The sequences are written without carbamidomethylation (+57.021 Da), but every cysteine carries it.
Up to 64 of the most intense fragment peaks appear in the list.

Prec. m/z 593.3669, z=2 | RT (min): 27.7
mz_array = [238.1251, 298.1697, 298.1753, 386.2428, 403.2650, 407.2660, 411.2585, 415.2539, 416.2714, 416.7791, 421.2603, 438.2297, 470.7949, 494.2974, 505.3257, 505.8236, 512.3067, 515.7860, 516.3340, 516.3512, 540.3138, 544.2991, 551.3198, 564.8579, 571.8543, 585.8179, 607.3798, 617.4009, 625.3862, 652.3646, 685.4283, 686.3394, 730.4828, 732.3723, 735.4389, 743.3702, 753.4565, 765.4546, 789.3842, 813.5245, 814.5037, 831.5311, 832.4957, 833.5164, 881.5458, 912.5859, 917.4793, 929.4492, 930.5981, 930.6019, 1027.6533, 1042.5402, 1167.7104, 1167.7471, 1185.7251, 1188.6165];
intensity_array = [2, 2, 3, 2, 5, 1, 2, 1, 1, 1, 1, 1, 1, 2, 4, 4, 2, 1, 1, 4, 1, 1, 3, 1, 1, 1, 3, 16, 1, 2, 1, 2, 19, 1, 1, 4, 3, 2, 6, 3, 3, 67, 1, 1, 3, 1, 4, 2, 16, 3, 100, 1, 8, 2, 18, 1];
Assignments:
y3 +QKK: 403.2650
y4 +I: 516.3512
y5 +T: 617.4009
y6 +L: 730.4828
y7 +T: 831.5311
y7²⁺: 416.2714
y8 +V: 930.5981
y9 +P: 1027.6533
y10²⁺ +T: 564.8579
y3-NH3: 386.2428
y7-H2O: 813.5245
y7-NH3: 814.5037
y7-H2O²⁺: 407.2660
y8-H2O: 912.5859
y9-H2O²⁺: 505.3257
b5-H2O: 438.2297
b6-H2O: 551.3198
b7-H2O: 652.3646
b8-H2O: 765.4546
precursor: 1185.7251
TPV internal: 298.1753
PVTL internal: 411.2585
VTLT internal: 415.2539
PVTLT internal: 512.3067
y9-H2O²⁺ iso1: 505.8236
Assignment: GTPVTLTIQKK (prob. 0.99)
Molecular formula: C53H96N14O16; Intensity explained: 81%; Neutral mass: 1184.719 Da; Order not fixed by the main ion series: Q9-K11

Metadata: The sample derives from Chryseobacterium nematophagum. The sample: material: culture supernatant (secreted proteins); genotype: wild type; time: overnight culture; extract: TCA precipitation. The proteins underwent trypsin digestion. Mass spectrometer used: timsTOF HT.